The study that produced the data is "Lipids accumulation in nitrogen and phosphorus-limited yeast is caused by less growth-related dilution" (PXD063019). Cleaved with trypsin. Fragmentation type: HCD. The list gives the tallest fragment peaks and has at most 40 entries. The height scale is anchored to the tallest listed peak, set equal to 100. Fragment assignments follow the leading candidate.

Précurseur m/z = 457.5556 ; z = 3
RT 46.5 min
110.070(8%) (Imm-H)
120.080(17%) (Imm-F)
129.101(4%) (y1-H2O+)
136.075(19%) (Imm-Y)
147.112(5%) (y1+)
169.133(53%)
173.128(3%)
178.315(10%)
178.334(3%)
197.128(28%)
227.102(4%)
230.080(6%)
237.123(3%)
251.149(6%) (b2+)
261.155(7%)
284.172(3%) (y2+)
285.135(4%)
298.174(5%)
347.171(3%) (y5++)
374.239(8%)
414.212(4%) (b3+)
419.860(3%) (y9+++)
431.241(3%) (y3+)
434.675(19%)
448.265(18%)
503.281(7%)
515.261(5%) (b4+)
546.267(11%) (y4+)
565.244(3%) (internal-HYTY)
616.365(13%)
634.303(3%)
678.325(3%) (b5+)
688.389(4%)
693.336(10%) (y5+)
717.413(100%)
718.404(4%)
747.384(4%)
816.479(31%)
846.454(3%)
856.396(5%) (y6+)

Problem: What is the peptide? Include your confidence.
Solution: IHYTYFDFHK
Confidence in the match: 0.99
Not ruled out: none